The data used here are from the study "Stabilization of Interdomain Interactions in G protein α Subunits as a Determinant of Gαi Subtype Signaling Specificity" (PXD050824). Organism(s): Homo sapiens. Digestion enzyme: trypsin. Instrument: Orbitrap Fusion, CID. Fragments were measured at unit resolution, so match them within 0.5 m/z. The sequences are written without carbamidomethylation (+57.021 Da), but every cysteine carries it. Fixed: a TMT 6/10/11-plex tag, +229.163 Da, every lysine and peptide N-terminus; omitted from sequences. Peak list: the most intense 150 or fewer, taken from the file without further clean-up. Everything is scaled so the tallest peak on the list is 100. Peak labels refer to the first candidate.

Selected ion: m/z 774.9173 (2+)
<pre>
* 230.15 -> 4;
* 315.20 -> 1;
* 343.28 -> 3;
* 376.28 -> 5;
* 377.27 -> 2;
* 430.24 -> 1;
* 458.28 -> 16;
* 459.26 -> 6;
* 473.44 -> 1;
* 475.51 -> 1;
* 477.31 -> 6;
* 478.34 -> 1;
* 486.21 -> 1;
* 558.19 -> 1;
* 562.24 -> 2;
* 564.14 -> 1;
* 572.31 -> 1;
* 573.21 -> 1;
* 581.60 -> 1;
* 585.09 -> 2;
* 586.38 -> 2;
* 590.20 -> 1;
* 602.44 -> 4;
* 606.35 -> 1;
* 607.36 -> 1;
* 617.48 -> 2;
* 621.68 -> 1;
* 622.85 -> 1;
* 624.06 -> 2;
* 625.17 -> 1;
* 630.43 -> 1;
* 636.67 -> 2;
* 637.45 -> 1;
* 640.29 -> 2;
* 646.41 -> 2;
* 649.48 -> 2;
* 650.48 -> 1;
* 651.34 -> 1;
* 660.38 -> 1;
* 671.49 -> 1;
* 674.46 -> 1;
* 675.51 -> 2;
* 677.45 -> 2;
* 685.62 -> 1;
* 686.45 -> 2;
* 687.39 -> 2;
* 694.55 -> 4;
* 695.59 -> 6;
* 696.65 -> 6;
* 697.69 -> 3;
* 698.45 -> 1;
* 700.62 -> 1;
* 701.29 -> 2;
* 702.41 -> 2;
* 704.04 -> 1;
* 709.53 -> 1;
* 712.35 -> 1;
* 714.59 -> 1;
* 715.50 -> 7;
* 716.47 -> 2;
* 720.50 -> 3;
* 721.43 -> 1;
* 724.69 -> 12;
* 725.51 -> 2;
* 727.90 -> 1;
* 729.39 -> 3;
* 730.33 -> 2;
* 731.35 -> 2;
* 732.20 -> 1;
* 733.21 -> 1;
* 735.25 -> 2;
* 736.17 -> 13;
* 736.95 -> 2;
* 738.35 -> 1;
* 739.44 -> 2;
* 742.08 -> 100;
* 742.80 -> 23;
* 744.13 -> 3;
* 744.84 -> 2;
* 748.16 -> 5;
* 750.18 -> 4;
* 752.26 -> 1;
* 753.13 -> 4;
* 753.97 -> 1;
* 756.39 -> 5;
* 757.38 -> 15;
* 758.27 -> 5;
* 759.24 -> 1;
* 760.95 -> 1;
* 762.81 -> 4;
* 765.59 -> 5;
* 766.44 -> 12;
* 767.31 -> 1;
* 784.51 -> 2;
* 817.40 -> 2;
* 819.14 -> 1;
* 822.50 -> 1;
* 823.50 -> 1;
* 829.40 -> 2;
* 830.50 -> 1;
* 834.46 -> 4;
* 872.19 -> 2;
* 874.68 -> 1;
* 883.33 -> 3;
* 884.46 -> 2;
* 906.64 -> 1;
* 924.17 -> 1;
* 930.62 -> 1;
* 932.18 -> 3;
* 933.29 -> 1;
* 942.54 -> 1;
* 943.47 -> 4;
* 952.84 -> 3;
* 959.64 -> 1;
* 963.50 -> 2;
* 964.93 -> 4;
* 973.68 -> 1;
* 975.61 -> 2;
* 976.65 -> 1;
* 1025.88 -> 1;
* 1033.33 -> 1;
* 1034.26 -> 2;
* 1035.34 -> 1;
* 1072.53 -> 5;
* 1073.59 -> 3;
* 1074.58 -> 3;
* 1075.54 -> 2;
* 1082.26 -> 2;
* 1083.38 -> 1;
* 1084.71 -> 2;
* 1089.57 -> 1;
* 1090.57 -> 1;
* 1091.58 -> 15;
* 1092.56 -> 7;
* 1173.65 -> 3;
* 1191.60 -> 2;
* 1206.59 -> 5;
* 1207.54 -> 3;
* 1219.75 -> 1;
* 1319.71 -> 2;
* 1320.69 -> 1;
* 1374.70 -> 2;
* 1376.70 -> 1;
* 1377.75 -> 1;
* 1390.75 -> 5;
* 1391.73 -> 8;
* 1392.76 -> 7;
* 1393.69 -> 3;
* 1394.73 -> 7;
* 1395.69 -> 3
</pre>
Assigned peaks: 458.28 = b2, 1091.58 = y7, 1092.56 = y7 13C, 715.50 = b4, 477.31 = y2, 1206.59 = y8, 1072.53 = b7, 376.28 = y1, 834.46 = y5, 943.47 = b6, 343.28 = b1, 720.50 = y4, 1207.54 = y8 13C, 1173.65 = b8, 963.50 = y6, 716.47 = b4 13C, 721.43 = y4 13C, 478.34 = y2 13C
Interpretation: IDQENNETK (0.99)
Modifications: only the fixed ones
Elemental formula: C59[13C]8H111N15[15N]2O24
Precursor error: +0.2 ppm
Explained intensity: 17%
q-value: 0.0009
Protein's organism: Homo sapiens